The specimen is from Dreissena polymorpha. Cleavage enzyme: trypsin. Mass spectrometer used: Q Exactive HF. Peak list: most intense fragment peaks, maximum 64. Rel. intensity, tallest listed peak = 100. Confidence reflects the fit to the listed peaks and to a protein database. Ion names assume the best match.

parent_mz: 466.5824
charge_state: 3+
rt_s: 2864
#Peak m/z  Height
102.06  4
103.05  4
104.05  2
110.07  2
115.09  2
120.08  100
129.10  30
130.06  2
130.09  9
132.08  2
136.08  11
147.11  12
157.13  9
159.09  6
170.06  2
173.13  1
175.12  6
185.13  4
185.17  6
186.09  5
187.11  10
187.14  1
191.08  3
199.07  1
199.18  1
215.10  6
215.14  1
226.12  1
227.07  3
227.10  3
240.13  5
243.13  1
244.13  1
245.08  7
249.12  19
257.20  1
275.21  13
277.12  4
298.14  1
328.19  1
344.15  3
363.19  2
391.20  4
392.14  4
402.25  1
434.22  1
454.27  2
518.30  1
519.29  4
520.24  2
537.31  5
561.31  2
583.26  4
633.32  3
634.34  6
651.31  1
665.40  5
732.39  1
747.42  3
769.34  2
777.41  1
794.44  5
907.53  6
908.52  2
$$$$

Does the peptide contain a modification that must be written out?
No modifications to list.

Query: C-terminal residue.
Lysine, written K.

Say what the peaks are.
147.11: y1
275.21: y2
537.31: y4
665.40: y5
794.44: y6
907.53: y7
454.27: y7^2
561.31: y9^2
277.12: b2
392.14: b3
129.10: y1-H2O
130.09: y1-NH3
257.20: y2-H2O
187.11: y3-NH3^2
519.29: y4-H2O
777.41: y6-NH3
249.12: a2
215.10: int. DV
215.14: int. LE-CO
227.07: int. ED-H2O
243.13: int. LE
244.13: int. DK
245.08: int. ED
328.19: int. DVL
344.15: int. EDV
391.20: int. KFD
518.30: int. LEKF
520.24: int. EKFD
102.06: imm E
120.08: imm F

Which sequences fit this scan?
FEDVLEKFDKK
Match probability: 99%

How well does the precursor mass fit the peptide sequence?
Taking 466.5819 as the calculated m/z, the error equals +1.1 ppm.